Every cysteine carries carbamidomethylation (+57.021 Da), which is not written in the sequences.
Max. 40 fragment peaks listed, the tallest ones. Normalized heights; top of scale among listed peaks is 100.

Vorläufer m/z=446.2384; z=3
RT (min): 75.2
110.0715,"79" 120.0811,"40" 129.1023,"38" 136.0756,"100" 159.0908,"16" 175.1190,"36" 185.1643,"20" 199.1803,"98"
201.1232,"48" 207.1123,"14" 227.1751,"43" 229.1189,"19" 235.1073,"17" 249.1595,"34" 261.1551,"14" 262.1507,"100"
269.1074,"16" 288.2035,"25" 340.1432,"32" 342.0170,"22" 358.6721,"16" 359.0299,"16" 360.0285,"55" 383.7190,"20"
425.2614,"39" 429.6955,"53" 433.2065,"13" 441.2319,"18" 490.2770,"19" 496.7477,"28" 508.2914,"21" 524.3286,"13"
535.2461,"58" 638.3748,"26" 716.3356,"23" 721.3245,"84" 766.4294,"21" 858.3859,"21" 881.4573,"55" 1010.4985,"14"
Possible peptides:
- EKLHIPWGDNK 90%
Mods: none; Chemical formula: C61H93N17O17; Calculated monoisotopic mass: 1335.6935 Da; Mass error: -0.1 ppm; Intensity explained: 17%; Bonds covered: 4 of 10; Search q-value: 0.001; Source protein: Guanine nucleotide-binding protein subunit alpha-13 (Gna13, P27601); Taxon: Mus musculus; Neutral mass: 1335.693 Da
Explained peaks:
- H immonium, 110.0715
- y1-H2O, 129.1023
- W immonium, 159.0908
- y2, 261.1551
- y6++, 358.6721
- y4, 433.2065
- b4-H2O, 490.2770
- b4, 508.2914
- y6, 716.3356

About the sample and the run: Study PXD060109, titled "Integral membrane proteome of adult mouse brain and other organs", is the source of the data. This sample is of Mus musculus origin. Sample details: genotype: wild type; material: spleen; extract: integral membrane fraction (carbonate-extracted); time: adult. The sample was digested using trypsin.